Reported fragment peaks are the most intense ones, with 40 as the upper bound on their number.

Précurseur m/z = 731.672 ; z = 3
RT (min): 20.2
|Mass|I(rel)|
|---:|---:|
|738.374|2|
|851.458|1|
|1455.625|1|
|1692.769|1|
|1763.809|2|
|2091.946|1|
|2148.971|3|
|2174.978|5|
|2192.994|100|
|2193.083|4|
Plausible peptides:
* TNDVAGDGTTTATVLAESIYR and a potassium ion in place of a proton (+37.956 Da), position not fixed by the fragments - 0.40
Measured neutral mass: 2191.994 Da
Peak identities: y6 at 738.374, y7 at 851.458, y16 at 1692.769, y17 at 1763.809, y20 at 2091.946, b15 at 1455.625, precursor at 2192.994

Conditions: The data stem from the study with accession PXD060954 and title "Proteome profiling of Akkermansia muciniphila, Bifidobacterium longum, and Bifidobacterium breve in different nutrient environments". Source organism: Akkermansia muciniphila ATCC BAA-835. Experimental condition: strain: ATCC BAA-835; treatment: monoculture; medium: BHI base medium; material: cell pellet; time: 24 h. Proteins were cut into peptides with trypsin. Instrument for these spectra: timsTOF Pro.